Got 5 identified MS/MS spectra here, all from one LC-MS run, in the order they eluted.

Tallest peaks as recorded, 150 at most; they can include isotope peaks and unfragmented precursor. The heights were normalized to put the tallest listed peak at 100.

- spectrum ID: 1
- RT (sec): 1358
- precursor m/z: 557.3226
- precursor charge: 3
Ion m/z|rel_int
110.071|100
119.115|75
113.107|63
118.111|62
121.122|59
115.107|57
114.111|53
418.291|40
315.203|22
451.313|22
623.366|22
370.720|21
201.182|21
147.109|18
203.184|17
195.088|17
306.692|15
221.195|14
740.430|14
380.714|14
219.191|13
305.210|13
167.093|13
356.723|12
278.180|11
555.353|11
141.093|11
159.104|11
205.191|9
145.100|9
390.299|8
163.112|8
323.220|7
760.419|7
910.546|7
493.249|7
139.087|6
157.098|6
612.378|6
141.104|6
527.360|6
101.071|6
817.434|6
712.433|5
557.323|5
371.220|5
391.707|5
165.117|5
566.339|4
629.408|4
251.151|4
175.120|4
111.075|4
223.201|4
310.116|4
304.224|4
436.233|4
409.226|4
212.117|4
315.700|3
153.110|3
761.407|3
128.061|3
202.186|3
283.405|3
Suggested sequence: [iTRAQ8plex]-LHGQLGHGDK[iTRAQ8plex] (almost certain, 99%)
PTMs: an iTRAQ 8-plex tag on the N-terminus and an iTRAQ 8-plex tag on K10; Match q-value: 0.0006; Residues whose order the peaks leave open: none
Fragment assignments: immonium Q (101.071) | immonium H (110.071) | immonium H+i (111.075) | reporter ion (113.107) | reporter ion (114.111) | reporter ion (115.107) | reporter ion (118.111) | reporter ion (119.115) | reporter ion (121.122) | int(HG-CO) (167.093) | int(HG) (195.088) | b2²⁺ (278.180) | whole tag (305.210) | b3²⁺ (306.692) | b4²⁺ (370.720) | b4²⁺+i (371.220) | y4²⁺ (380.714) | a1 (390.299) | y5²⁺ (409.226) | b1 (418.291) | y1 (451.313) | a2 (527.360) | b2 (555.353) | prec³⁺ (557.323) | y2 (566.339) | b3 (612.378) | y3 (623.366) | a4 (712.433) | b4 (740.430) | y4 (760.419) | y5 (817.434) | b6 (910.546)

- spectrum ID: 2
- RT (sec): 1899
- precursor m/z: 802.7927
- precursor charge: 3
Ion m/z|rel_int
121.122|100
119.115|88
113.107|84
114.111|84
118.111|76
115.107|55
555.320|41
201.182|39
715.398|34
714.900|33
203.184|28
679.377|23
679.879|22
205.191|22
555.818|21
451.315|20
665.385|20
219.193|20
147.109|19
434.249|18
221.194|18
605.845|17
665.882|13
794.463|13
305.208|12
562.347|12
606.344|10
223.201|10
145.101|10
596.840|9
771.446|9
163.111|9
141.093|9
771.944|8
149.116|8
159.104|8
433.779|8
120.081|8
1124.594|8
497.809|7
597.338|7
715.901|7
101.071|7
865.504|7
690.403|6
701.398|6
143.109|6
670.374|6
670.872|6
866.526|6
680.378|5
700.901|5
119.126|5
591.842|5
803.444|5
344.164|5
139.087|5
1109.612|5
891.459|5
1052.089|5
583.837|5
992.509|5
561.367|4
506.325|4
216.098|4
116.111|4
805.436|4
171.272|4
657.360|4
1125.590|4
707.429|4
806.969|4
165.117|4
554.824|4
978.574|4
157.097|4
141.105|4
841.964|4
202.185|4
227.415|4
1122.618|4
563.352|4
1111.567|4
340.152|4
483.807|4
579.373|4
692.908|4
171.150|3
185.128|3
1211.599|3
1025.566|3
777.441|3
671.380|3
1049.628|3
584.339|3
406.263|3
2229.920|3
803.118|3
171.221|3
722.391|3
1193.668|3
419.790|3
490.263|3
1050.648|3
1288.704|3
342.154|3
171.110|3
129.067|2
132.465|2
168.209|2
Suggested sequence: [iTRAQ8plex]-EK[iTRAQ8plex]QDTFALASQQK[iTRAQ8plex] (almost certain, 99%)
PTMs: an iTRAQ 8-plex tag on the N-terminus, an iTRAQ 8-plex tag on K2 and an iTRAQ 8-plex tag on K13; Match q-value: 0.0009; Residues whose order the peaks leave open: none
Fragment assignments: immonium Q (101.071) | reporter ion (113.107) | reporter ion (114.111) | reporter ion (115.107) | reporter ion (116.111) | reporter ion (118.111) | reporter ion (119.115) | reporter ion (121.122) | whole tag (305.208) | a1 (406.263) | b2²⁺ (433.779) | b1 (434.249) | y1 (451.315) | b3²⁺ (497.809) | b4²⁺ (555.320) | b4²⁺+i (555.818) | y2-H2O (561.367) | y2-NH3 (562.347) | y2-NH3+i (563.352) | y2 (579.373) | b5-H2O²⁺ (596.840) | b5-H2O²⁺+i (597.338) | b5²⁺ (605.845) | b5²⁺+i (606.344) | b6-H2O²⁺ (670.374) | b6-H2O²⁺+i (670.872) | b6²⁺ (679.377) | b6²⁺+i (679.879) | b6²⁺+2i (680.378) | y3-NH3 (690.403) | y3 (707.429) | b7²⁺ (714.900) | b7²⁺+i (715.398) | b7²⁺+2i (715.901) | b8²⁺ (771.446) | b8²⁺+i (771.944) | y4-NH3 (777.441) | y4 (794.463) | b9²⁺ (806.969) | b10-NH3²⁺ (841.964) | y5 (865.504) | y6 (978.574) | y7 (1049.628) | b5-NH3 (1193.668)

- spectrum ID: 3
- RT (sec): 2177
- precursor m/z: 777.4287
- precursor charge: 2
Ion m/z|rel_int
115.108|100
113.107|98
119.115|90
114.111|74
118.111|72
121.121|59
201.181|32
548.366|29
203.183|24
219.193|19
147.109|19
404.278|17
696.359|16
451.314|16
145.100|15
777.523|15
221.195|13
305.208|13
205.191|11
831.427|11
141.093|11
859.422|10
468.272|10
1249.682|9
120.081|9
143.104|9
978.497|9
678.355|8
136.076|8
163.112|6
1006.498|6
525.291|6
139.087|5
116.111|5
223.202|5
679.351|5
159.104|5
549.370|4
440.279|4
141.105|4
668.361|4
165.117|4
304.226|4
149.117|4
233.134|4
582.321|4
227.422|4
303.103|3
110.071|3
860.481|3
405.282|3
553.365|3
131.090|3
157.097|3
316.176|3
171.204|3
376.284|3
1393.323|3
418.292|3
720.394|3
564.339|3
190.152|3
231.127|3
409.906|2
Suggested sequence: [iTRAQ8plex]-YGGNYFPK[iTRAQ8plex] (almost certain, 99%)
PTMs: an iTRAQ 8-plex tag on the N-terminus and an iTRAQ 8-plex tag on K8; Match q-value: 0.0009; Residues whose order the peaks leave open: none
Fragment assignments: reporter ion (113.107) | reporter ion (114.111) | reporter ion (115.108) | reporter ion (116.111) | reporter ion (118.111) | reporter ion (119.115) | reporter ion (121.121) | immonium Y (136.076) | whole tag (305.208) | a1 (440.279) | y1 (451.314) | b1 (468.272) | b2 (525.291) | y2 (548.366) | y2+i (549.370) | b3 (582.321) | a4 (668.361) | b4-H2O (678.355) | b4 (696.359) | a5 (831.427) | b5 (859.422) | a6 (978.497) | b6 (1006.498)

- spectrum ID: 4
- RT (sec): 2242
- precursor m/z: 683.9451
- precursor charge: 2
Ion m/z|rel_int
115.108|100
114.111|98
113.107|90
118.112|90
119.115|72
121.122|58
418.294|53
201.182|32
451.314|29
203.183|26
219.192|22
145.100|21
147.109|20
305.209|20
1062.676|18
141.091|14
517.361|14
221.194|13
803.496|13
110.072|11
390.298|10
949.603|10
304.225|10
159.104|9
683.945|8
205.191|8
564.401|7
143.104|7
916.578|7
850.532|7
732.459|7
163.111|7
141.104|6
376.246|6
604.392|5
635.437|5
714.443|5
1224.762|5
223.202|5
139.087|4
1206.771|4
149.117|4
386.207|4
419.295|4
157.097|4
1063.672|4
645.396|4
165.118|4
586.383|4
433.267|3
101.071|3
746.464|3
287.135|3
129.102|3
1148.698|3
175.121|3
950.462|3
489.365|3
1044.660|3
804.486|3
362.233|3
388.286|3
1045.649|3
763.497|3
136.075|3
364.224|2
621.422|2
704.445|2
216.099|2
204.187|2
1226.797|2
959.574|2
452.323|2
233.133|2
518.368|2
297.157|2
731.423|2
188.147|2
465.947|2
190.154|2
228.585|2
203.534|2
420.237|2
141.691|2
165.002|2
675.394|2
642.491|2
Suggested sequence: [iTRAQ8plex]-IVSQALK[iTRAQ8plex] (almost certain, 99%)
PTMs: an iTRAQ 8-plex tag on the N-terminus and an iTRAQ 8-plex tag on K7; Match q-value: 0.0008; Residues whose order the peaks leave open: none
Fragment assignments: immonium Q (101.071) | reporter ion (113.107) | reporter ion (114.111) | reporter ion (115.108) | reporter ion (118.112) | reporter ion (119.115) | reporter ion (121.122) | int(SQA) (287.135) | a1 (390.298) | b1 (418.294) | b1+i (419.295) | y1 (451.314) | a2 (489.365) | b2 (517.361) | b2+i (518.368) | y2 (564.401) | b3-H2O (586.383) | b3 (604.392) | y3 (635.437) | prec²⁺ (683.945) | b4-H2O (714.443) | b4 (732.459) | y4-NH3 (746.464) | y4 (763.497) | b5 (803.496) | y5 (850.532) | b6 (916.578) | y6 (949.603)

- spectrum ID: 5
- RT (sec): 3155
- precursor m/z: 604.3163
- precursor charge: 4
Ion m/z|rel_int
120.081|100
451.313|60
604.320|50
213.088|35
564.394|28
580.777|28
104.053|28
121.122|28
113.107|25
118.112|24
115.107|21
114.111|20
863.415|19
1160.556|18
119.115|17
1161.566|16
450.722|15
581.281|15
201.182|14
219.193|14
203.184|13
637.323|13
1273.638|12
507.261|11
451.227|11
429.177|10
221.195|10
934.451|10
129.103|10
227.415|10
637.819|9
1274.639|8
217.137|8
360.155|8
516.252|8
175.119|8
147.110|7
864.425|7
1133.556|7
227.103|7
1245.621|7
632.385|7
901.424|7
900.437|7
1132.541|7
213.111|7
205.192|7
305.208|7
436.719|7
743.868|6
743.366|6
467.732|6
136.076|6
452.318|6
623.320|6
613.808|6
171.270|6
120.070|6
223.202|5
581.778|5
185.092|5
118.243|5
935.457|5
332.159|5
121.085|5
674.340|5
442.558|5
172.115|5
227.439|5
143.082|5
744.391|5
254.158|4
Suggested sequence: [Acetyl]-AFPHRPDAPELPDFSMLK[iTRAQ8plex] (highly likely, 90%)
PTMs: acetylation on the N-terminus and an iTRAQ 8-plex tag on K18; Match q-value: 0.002; Residues whose order the peaks leave open: A1-D7, P12-D13, F14-M16
Fragment assignments: immonium M (104.053) | reporter ion (113.107) | reporter ion (114.111) | reporter ion (115.107) | reporter ion (118.112) | reporter ion (119.115) | reporter ion (121.122) | int(PD-CO) (185.092) | int(PD) (213.088) | int(PE) (227.103) | int(PDF) (360.155) | y1 (451.313) | y1+i (452.318) | b8²⁺ (467.732) | b9-H2O²⁺ (507.261) | b9²⁺ (516.252) | y2 (564.394) | b10²⁺ (580.777) | b10²⁺+i (581.281) | b10²⁺+2i (581.778) | prec⁴⁺ (604.320) | b11²⁺ (637.323) | b11²⁺+i (637.819) | int(PHRPDA) (674.340) | b13²⁺ (743.366) | b13²⁺+i (743.868) | b7 (863.415) | b7+i (864.425) | b8 (934.451) | b8+i (935.457) | b10 (1160.556) | b10+i (1161.566) | b11 (1273.638) | b11+i (1274.639)

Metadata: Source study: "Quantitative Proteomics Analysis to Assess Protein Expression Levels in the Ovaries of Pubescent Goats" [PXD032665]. Organism(s): Capra hircus. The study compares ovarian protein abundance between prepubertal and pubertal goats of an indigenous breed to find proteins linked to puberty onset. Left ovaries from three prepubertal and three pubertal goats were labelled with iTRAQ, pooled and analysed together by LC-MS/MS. Experimental condition: strain: Anhui white goat; material: ovary; itraq mix: prepubertal and pubertal ovaries. The digestion used trypsin. The instrument in this experiment was Q Exactive HF.